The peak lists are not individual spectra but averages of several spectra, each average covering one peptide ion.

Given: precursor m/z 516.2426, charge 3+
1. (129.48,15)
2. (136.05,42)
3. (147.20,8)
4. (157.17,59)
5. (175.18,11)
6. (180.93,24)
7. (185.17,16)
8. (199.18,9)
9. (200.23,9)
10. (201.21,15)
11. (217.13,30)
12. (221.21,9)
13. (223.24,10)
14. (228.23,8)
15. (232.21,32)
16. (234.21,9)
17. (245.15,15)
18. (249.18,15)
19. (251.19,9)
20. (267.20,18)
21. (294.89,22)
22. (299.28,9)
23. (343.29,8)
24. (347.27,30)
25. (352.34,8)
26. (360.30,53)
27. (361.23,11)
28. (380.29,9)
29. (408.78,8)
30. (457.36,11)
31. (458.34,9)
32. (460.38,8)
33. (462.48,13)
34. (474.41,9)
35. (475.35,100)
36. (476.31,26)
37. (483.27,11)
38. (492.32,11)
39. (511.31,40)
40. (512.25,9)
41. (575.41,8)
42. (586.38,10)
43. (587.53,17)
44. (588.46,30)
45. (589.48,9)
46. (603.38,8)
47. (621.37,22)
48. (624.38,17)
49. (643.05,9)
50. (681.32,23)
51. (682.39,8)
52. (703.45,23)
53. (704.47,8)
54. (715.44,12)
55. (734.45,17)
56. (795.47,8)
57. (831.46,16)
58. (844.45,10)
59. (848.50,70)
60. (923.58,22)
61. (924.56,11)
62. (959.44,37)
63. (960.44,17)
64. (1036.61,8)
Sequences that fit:
1. DEEHIGYDIDGRK	0.99
Modifications: none
Elemental formula: C65H99N19O25
Matched intensity: 56%
Backbone bonds with an ion: 10 of 12
Order not shown by the fragments: D1-E2, G11-R12
Labelled peaks:
147.20 → y1+ +K
360.30 → y3+ +GR
180.93 → y3++
475.35 → y4+ +D
588.46 → y5+ +I
294.89 → y5++
703.45 → y6+ +D
352.34 → y6++
923.58 → y8+ +GY
462.48 → y8++
1036.61 → y9+ +I
587.53 → y10++ +H
245.15 → b2+ +DE
511.31 → b4+ +EH
624.38 → b5+ +I
681.32 → b6+ +G
844.45 → b7+ +Y
959.44 → b8+ +D
457.36 → y4-H2O+
217.13 → a2+
483.27 → a4+
136.05 → imm. Y
361.23 → y3+ isotope
476.31 → y4+ isotope
512.25 → b4+ isotope
589.48 → y5+ isotope
682.39 → b6+ isotope
704.47 → y6+ isotope
924.56 → y8+ isotope
960.44 → b8+ isotope

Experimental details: The origin of the sample is Zea mays. Precursor fragmentation: HCD. Fragment tolerance: 0.5 m/z.